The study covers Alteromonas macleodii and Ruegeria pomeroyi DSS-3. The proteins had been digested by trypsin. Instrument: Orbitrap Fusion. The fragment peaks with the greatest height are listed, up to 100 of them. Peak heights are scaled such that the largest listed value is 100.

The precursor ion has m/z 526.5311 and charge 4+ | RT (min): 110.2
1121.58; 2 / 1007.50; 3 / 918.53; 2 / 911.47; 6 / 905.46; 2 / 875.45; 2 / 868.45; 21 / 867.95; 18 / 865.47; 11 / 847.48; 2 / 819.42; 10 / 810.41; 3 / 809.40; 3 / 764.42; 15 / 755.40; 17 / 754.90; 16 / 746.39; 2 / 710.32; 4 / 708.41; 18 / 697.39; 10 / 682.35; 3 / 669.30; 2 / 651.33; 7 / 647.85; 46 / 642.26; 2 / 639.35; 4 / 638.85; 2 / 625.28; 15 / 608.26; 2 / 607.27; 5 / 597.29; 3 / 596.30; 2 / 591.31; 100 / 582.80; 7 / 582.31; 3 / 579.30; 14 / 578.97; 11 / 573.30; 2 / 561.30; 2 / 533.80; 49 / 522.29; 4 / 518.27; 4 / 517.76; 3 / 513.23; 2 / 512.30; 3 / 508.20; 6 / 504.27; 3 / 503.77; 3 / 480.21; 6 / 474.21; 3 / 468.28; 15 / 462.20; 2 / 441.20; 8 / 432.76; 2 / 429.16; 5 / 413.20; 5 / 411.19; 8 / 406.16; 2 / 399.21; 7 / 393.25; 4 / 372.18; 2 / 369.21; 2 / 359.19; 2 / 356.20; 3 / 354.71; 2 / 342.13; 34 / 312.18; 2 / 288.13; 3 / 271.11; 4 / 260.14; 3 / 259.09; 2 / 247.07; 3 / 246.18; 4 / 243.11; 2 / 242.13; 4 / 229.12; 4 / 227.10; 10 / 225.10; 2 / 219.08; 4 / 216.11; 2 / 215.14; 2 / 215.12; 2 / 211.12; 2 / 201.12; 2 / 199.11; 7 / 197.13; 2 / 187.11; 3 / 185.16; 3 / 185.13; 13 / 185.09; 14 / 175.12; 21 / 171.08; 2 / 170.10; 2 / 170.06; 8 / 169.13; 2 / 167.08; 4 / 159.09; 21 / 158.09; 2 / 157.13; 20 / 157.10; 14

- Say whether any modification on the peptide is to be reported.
  No, nothing to report.

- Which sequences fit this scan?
  LAPSPEDVLDMARPVLSHR [near certain, 99%]

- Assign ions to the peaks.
  157.10 int PS-CO, 157.13 a2, 158.09 y1-NH3, 167.08 int PS-H2O, 169.13 int PV-CO, 175.12 y1, 185.09 int PS, 185.13 b2, 197.13 int PV, 199.11 int PE-CO, 201.12 int LS, 219.08 int DM-CO, 225.10 int SH, 227.10 int PE, 229.12 int LD, 247.07 int DM, 312.18 y2, 342.13 int PED, 354.71 y6²⁺, 356.20 y9³⁺, 359.19 int MAR, 369.21 b4, 399.21 y3, 411.19 int PSPE, 429.16 int SPED, 432.76 y7²⁺, 441.20 int PEDV, 468.28 y8²⁺, 474.21 int DMAR, 512.30 y4, 533.80 y9²⁺, 578.97 y15³⁺, 579.30 y15³⁺+i, 582.31 y10-H2O²⁺, 582.80 y10-NH3²⁺, 591.31 y10²⁺, 625.28 int PSPEDV, 638.85 y11-H2O²⁺, 647.85 y11²⁺, 669.30 int PEDVLD, 697.39 y12²⁺, 708.41 y6, 746.39 y13-NH3²⁺, 754.90 y13²⁺, 755.40 y13²⁺+i, 809.40 b8, 810.41 y14-H2O²⁺, 819.42 y14²⁺, 847.48 y7-NH3, 867.95 y15²⁺, 868.45 y15²⁺+i, 911.47 y16²⁺, 918.53 y8-NH3

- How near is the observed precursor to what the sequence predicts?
  Theory gives m/z 526.5308; the error is then +0.5 ppm.

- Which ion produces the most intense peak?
  The signal at m/z 591.31 corresponds to y10²⁺, namely the last 10 residues (DMARPVLSHR), charge 2+.

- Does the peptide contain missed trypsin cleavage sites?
  The peptide contains none.